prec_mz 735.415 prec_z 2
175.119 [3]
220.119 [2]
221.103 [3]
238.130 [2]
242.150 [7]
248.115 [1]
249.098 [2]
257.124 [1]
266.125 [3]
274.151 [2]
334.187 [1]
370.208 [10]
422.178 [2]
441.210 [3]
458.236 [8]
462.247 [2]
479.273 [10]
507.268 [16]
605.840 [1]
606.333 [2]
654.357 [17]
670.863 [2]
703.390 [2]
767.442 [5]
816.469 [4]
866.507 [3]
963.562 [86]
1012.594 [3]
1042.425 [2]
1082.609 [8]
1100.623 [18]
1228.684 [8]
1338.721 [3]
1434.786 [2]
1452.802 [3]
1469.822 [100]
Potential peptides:
#1 LQQHPVLPVPGER (0.99)
Monoisotopic mass: 1468.8150 Da
Share of listed intensity explained: 94%
Bonds covered: 8 of 12
Taxon: Mus musculus
Neutral mass: 1468.815 Da
Order not shown by the fragments: L1-Q2, P8-V9, P10-E12
Identified fragments:
175.119 [3] = y1+
220.119 [2] = ?
221.103 [3] = ?
238.130 [2] = internal QH-CO
242.150 [7] = b2+
248.115 [1] = ?
249.098 [2] = ?
257.124 [1] = internal QQ
266.125 [3] = internal QH
274.151 [2] = ?
334.187 [1] = internal HPV
370.208 [10] = b3+
422.178 [2] = ?
441.210 [3] = y4-NH3+
458.236 [8] = y4+
462.247 [2] = internal QHPV
479.273 [10] = a4+
507.268 [16] = b4+
605.840 [1] = y11-H2O++
606.333 [2] = y11-NH3++
654.357 [17] = y6+
670.863 [2] = ?
703.390 [2] = b6+
767.442 [5] = y7+
816.469 [4] = b7+
866.507 [3] = y8+
963.562 [86] = y9+
1012.594 [3] = b9+
1042.425 [2] = ?
1082.609 [8] = y10-H2O+
1100.623 [18] = y10+
1228.684 [8] = y11+
1338.721 [3] = y12-H2O+
1434.786 [2] = ?
1452.802 [3] = ?
1469.822 [100] = precursor+

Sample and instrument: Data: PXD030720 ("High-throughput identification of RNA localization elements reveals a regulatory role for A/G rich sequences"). Sample: Mus musculus. Sample conditions: material: RNA pull-down eluate from differentiated neuronal cell lysate; extract: desthiobiotinylated RNA affinity purification. The digest was prepared with trypsin. Data acquired on Q Exactive HF. Fragments with a clear isotope pattern were recalculated as singly charged ions.